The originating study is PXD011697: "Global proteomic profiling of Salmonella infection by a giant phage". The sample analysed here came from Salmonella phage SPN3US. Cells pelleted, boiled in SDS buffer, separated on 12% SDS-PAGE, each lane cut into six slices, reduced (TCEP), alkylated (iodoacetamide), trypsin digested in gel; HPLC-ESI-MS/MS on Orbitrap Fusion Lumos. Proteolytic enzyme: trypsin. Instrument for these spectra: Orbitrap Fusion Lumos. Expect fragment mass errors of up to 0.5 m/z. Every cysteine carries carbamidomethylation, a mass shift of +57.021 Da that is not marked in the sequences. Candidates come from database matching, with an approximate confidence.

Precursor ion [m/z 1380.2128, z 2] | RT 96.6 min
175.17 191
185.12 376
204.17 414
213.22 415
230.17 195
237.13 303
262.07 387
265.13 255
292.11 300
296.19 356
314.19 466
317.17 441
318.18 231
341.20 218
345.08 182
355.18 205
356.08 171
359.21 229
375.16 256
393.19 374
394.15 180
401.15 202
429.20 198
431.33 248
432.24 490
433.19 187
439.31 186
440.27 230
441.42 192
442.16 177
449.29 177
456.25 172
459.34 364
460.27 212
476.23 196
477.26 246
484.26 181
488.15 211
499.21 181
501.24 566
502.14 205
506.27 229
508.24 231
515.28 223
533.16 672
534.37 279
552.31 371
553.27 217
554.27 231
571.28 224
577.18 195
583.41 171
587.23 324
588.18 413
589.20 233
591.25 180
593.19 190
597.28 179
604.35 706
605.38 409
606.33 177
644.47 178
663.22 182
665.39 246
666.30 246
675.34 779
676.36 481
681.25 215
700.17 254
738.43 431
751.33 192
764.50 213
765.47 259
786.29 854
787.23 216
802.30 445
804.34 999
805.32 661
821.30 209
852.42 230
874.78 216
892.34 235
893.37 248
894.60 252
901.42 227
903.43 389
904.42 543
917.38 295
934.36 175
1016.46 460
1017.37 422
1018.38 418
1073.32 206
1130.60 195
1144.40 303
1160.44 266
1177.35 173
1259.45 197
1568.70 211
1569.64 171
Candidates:
#1 LVTYQTDANGQPVN[+0.9840]QILVEAATDIGK (doubtful, 20%)
#2 LVTYQTDANGQPVNQ[+0.9840]ILVEAATDIGK (doubtful, 20%)
#3 LVTYQTDAN[+0.9840]GQPVNQILVEAATDIGK (doubtful, 15%)
#4 LVTYQTDANGQPVNQILVEAATDIGK picked at isotope +1 (doubtful, 10%)
#5 something unlisted (doubtful, 35%)
Precursor neutral mass: 2758.411 Da
What each peak is (best match):
804.34: y8
675.34: y7
604.35: y6
533.16: y5
805.32: y8 13C
432.24: y4
314.19: b3
1016.46: y10
317.17: y3
213.22: b2
204.17: y2
903.43: y9
185.12: a2
296.19: b3-H2O
477.26: b4
892.34: b8
515.28: y5-H2O
1568.70: y15
821.30: b7
433.19: y4 13C
449.29: a4
1569.64: y15 13C